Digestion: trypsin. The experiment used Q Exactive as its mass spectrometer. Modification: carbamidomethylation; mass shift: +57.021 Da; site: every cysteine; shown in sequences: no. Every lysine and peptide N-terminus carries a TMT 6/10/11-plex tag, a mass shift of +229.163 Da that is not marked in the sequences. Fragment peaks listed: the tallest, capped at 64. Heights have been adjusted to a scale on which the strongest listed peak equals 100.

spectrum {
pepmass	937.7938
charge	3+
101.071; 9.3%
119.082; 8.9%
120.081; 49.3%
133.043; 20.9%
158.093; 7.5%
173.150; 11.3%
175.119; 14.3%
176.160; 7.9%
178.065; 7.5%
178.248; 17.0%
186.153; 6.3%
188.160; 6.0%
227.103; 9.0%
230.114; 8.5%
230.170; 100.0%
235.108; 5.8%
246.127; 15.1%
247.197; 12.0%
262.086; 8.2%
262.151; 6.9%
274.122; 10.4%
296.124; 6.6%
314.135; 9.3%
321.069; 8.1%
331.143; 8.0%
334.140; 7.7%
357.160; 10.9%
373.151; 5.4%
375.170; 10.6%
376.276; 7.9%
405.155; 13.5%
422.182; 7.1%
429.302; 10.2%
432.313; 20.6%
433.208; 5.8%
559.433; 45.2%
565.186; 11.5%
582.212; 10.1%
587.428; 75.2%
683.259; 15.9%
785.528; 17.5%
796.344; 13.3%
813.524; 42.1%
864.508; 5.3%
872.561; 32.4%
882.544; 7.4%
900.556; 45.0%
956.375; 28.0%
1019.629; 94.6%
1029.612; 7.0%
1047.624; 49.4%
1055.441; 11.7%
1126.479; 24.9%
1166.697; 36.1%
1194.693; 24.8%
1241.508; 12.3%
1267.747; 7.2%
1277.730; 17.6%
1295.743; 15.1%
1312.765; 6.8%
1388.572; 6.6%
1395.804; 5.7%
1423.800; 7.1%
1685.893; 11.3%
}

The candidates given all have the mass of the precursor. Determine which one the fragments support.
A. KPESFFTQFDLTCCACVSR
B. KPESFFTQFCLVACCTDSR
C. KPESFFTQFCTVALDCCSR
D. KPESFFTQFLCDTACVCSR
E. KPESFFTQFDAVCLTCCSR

E; KPESFFTQFDAVCLTCCSR. The counts of b and y ions that match are 13 for A, 11 for B, 13 for C, 12 for D and 19 for E.

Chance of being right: 99%
Fragment ions: 101.07 -> immonium Q, 120.08 -> immonium F, 133.04 -> immonium C(cam), 158.09 -> y1-NH3, 175.12 -> y1, 227.10 -> int. PE, 230.11 -> int. TQ, 230.17 -> intact tag, 235.11 -> int. SF, 246.13 -> int. CL-CO, 262.09 -> int. TC, 262.15 -> y2, 274.12 -> int. CL, 296.12 -> int. PES-H2O, 314.14 -> int. PES, 321.07 -> int. CC, 331.14 -> int. AVC, 334.14 -> int. FDA, 357.16 -> int. CLT-H2O, 375.17 -> int. CLT, 405.16 -> y3-NH3, 422.18 -> y3, 433.21 -> int. FDAV, 559.43 -> a1, 565.19 -> y4-NH3, 582.21 -> y4, 587.43 -> b1, 683.26 -> y5, 785.53 -> a3, 796.34 -> y6, 813.52 -> b3, 872.56 -> a4, 882.54 -> b4-H2O, 900.56 -> b4, 956.38 -> y7, 1019.63 -> a5, 1029.61 -> b5-H2O, 1047.62 -> b5, 1055.44 -> y8, 1126.48 -> y9, 1166.70 -> a6, 1194.69 -> b6, 1241.51 -> y10, 1267.75 -> a7, 1277.73 -> b7-H2O, 1295.74 -> b7, 1388.57 -> y11, 1395.80 -> a8, 1423.80 -> b8, 1685.89 -> b10